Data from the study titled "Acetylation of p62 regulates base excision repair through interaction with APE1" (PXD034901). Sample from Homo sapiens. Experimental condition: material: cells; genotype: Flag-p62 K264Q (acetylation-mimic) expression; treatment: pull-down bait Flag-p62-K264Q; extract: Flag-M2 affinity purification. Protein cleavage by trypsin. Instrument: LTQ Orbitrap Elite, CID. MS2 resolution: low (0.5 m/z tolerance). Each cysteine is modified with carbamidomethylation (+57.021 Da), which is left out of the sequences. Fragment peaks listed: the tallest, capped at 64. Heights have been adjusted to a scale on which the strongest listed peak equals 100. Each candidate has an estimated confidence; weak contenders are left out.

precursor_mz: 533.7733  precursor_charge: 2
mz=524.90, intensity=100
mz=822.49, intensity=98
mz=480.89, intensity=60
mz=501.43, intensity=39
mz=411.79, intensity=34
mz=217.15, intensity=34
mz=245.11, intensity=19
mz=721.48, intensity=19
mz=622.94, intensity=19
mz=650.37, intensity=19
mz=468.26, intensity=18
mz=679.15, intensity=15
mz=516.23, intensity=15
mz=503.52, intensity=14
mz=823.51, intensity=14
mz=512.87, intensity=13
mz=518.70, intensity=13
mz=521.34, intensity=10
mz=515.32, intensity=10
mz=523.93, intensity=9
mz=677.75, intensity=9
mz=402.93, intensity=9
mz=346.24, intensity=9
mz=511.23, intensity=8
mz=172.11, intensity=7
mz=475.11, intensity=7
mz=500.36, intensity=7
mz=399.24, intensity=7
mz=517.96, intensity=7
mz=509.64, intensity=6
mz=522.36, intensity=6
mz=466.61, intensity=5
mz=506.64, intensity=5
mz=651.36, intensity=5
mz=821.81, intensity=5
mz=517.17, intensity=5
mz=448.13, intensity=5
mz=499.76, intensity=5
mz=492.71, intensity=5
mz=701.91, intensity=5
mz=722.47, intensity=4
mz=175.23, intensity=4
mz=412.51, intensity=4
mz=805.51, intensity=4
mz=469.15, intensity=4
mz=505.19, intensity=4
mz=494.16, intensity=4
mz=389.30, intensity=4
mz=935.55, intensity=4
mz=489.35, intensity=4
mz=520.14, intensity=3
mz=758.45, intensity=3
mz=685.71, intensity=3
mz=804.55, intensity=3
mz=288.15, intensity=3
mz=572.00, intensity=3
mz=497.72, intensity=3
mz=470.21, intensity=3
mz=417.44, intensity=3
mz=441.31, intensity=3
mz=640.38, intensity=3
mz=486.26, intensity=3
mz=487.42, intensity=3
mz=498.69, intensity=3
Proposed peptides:
#1 MITAM[Oxidation]NTIR [0.99]
Error: +0.9 ppm; Explained intensity: 55%; Backbone bonds with an ion: 8 of 8; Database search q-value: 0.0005; Neutral mass: 1065.532 Da
Peaks accounted for:
ion	m/z
y1+	175.23
y2+	288.15
y3+	389.30
y4+	503.52
y5+	650.37
y6+	721.48
y7+	822.49
y7++	411.79
y8+	935.55
y8++	468.26
b2+	245.11
b3+	346.24
y4-NH3+	486.26
y7-H2O+	804.55
y7-NH3+	805.51
y7-H2O++	402.93
b4-H2O+	399.24
a2+	217.15
precursor-H2O++	524.90
y5+ isotope	651.36
y6+ isotope	722.47
y7+ isotope	823.51